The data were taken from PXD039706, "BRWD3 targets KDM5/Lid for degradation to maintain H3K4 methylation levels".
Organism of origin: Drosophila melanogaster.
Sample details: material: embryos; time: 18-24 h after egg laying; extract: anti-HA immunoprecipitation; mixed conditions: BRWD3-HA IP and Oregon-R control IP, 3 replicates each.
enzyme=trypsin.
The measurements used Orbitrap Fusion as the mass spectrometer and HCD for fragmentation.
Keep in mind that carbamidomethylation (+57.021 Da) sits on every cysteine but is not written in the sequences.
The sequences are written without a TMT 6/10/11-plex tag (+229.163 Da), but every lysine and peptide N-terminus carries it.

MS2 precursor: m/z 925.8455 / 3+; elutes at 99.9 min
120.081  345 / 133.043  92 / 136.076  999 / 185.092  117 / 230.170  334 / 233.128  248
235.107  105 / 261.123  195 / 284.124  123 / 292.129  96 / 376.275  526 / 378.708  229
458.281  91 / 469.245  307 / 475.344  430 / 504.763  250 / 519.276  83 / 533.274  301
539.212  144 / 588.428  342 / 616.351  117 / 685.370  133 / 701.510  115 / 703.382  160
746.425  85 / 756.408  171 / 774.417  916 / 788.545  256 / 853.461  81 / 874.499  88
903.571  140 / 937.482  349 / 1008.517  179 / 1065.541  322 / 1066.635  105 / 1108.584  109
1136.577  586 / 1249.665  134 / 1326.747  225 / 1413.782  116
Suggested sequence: LDSASAYAGAIISPYYDSLLVK [almost certain]
Molecular formula: C123[13C]8H205N25[15N]2O38; Precursor mass error: -0.0 ppm; Backbone bonds with an ion: 18 of 21; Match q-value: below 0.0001; From protein: Pyruvate carboxylase (Pcb, Q0E9E2); Location: 409-430; Taxon: Drosophila melanogaster; Measured neutral mass: 2774.515 Da; Order not shown by the fragments: L1-D2, S3-A4, P14-Y15
Peak identities:
  376.275 y1
  475.344 y2
  588.428 y3
  701.510 y4
  788.545 y5
  903.571 y6
  1066.635 y7
  1326.747 y9
  1413.782 y10
  458.281 b2
  616.351 b4
  703.382 b5
  774.417 b6
  937.482 b7
  1008.517 b8
  1065.541 b9
  1136.577 b10
  1249.665 b11
  685.370 b5-H2O
  756.408 b6-H2O
  746.425 a6
  1108.584 a10
  185.092 internal SP
  233.128 internal PY-CO
  235.107 internal AY
  261.123 internal PY
  292.129 internal YAG
  539.212 internal PYYD
  136.076 immonium Y
  230.170 whole tag